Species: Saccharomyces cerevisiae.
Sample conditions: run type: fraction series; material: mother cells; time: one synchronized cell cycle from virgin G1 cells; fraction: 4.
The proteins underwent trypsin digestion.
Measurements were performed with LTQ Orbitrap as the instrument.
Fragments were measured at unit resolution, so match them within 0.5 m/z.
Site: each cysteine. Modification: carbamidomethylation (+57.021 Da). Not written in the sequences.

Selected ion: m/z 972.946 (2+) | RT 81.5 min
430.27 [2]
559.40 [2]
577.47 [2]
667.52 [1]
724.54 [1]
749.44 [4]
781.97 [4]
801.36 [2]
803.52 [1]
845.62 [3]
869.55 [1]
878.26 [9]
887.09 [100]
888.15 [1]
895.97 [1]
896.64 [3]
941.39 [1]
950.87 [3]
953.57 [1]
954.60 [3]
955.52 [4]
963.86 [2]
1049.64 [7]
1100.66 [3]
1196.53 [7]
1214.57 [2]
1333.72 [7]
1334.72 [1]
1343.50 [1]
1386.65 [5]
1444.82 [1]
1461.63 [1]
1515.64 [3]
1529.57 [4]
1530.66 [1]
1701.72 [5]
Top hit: GDPITQHFGFGNDEWPK, 0.99
Mods: none
Elemental formula: C89H121N23O27
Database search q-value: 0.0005
From protein: DNA-directed RNA polymerase I subunit RPA135 (RPA135, P22138)
Position in protein: 818-834
Taxon: Saccharomyces cerevisiae
Neutral mass: 1943.877 Da
Order taken from the database: G1-D2, P3-I4, T5-Q6, G11-D13, P16-K17
Peak labels: y15^2 (887.09) | y15-H2O^2 or b8-H2O (878.26) | y11 (1333.72) | y9 (1049.64) | y10 (1196.53) | b15 (1701.72) | b13 (1386.65) | y13^2 (781.97) | b7 (749.44) | b14 (1515.64) | b8 (896.64) | y7 (845.62) | b10 (1100.66) | y4 (559.40) | y3 (430.27) | b9 (953.57) | y11+i (1334.72)